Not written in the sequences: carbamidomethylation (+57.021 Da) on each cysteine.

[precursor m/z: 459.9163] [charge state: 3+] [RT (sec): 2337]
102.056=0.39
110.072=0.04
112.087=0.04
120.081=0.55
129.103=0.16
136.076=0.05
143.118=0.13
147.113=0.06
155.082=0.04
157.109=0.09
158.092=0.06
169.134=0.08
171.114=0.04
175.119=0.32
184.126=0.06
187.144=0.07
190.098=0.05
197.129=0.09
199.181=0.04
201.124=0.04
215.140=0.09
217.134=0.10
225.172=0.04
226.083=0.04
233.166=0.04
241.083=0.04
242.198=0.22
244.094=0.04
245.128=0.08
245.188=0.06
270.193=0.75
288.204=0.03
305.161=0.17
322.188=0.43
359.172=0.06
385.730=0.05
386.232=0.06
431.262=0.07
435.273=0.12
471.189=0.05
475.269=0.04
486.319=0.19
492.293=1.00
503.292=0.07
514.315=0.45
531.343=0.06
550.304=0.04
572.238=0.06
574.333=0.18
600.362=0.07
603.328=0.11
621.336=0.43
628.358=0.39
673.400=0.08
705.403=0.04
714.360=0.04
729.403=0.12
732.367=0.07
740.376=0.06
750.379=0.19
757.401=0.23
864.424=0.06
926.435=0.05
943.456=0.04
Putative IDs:
1) RIPFNEEGIFR, probability 99%
PTMs: none; Molecular formula: C63H96N18O17; Theoretical neutral mass: 1376.7201 Da; Error: +5.1 ppm; Bond coverage: 9 of 10; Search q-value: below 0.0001
Matched peaks:
- y(1), 175.119
- y(2), 322.188
- y(3), 435.273
- y(4), 492.293
- y(5), 621.336
- y(6), 750.379
- y(7), 864.424
- b(2), 270.193
- b(3)(2+), 184.126
- b(4), 514.315
- b(5), 628.358
- b(6), 757.401
- b(8), 943.456
- y(1)-18, 157.109
- y(1)-17, 158.092
- y(2)-17, 305.161
- y(4)-17, 475.269
- y(5)-18, 603.328
- y(6)-18, 732.367
- b(6)-17, 740.376
- b(8)-17, 926.435
- a(2), 242.198
- a(4), 486.319
- a(5), 600.362
- a(6), 729.403
- internal-GI-28, 143.118
- internal-GI, 171.114
- internal-PF-28, 217.134
- internal-NE-18, 226.083
- internal-NE, 244.094
- internal-PF, 245.128
- internal-PFN, 359.172
- imm E, 102.056
- imm R-17, 112.087
- imm F, 120.081

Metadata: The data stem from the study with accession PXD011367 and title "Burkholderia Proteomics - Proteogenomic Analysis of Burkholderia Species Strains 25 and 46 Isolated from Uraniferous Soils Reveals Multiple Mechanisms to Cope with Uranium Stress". The sample material stems from Burkholderia sp. H5.7(2011). The sample: strain: SRS-46; genome: SAMN08567954; material: cells; treatment: uranyl nitrate; dose: 1000 µM uranium; time: 1 day; medium: 4 M medium with 0.04% yeast extract. Digestion: trypsin. Spectrometer: Q Exactive.